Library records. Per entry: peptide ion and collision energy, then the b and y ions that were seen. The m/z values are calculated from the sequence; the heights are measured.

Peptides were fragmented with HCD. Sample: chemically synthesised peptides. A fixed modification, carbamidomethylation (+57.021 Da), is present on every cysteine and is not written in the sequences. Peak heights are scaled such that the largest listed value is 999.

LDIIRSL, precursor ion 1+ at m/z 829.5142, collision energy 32
219.134	10	y2
229.118	60	b2
342.202	250	b3
375.235	50	y3
455.286	30	b4
488.319	90	y4
601.403	999	y5
611.388	210	b5
698.420	60	b6
716.430	370	y6

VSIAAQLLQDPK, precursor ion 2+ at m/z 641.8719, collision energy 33
147.113	130	y1
187.108	240	b2
244.166	999	y2
300.192	70	b3
359.193	130	y3
371.229	20	b4
442.266	30	b5
487.251	210	y4
570.325	30	b6
600.335	240	y5
713.419	320	y6
841.478	240	y7
912.515	599	y8
983.552	809	y9
1039.578	30	b10
1096.636	100	y10
1183.668	70	y11

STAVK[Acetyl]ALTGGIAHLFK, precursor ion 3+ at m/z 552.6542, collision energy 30
147.113	100	y1
189.087	460	b2
260.124	240	b3
265.153	10	b5 2+
272.666	30	y4 2+
294.181	190	y2
308.184	30	y5 2+
359.193	100	b4
364.726	40	y6 2+
393.237	100	y7 2+
407.265	120	y3
421.748	200	y8 2+
472.272	400	y9 2+
528.814	160	y10 2+
529.298	110	b5
544.324	190	y4
564.332	450	y11 2+
600.335	120	b6
615.361	360	y5
649.385	999	y12 2+
698.919	390	y13 2+
713.419	20	b7
728.445	80	y6
734.438	579	y14 2+
784.962	30	y15 2+
785.467	230	y7
842.488	739	y8
928.510	10	b10
943.536	819	y9
1056.620	380	y10
1127.657	400	y11
1297.763	40	y12